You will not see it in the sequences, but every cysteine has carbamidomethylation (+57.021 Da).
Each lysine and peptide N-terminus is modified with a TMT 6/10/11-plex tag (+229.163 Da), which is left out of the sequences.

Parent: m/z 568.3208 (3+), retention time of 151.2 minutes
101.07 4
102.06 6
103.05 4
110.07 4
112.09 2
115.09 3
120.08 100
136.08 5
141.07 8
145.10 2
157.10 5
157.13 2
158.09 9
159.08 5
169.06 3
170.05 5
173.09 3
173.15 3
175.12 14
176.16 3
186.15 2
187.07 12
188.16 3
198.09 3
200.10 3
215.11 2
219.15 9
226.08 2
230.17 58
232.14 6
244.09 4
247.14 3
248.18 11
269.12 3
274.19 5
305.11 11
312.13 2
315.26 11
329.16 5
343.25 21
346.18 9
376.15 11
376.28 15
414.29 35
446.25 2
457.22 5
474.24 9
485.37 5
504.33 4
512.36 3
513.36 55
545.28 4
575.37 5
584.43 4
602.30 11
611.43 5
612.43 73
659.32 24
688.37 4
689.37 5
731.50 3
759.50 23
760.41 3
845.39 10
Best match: IAVVFVGEGGAQNGR [99%]
Calculated mass: 1701.9365 Da | Error: +2.4 ppm | Cleavages seen: 13 of 14 | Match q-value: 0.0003 | Protein: Pyruvate dehydrogenase E1, alpha subunit (EHUX00137_LOCUS46395, R1B9S2) | Organism: Emiliania huxleyi | Precursor neutral mass: 1701.941 Da | Stretches of unproven order: G7-E8
Explained peaks: 101.07 imm(Q), 102.06 imm(E), 112.09 imm(R-NH3), 120.08 imm(F), 157.10 internal VG, 158.09 y1-NH3, 159.08 internal GE-CO, 169.06 internal GE-H2O, 175.12 y1, 187.07 internal GE, 200.10 internal AQ, 215.11 y2-NH3, 219.15 internal VF-CO, 226.08 internal GEG-H2O, 230.17 cleaved tag, 232.14 y2, 244.09 internal GEG, 247.14 internal VF, 315.26 a1, 329.16 y3-NH3, 343.25 b1, 346.18 y3, 414.29 b2, 457.22 y4-NH3, 474.24 y4, 485.37 a3, 513.36 b3, 545.28 y5, 584.43 a4, 602.30 y6, 612.43 b4, 659.32 y7, 731.50 a5, 759.50 b5, 845.39 y9

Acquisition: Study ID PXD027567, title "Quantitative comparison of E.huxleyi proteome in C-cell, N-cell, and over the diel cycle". The sample under study is from Emiliania huxleyi. Digested with trypsin. These are HCD spectra acquired on Q Exactive HF.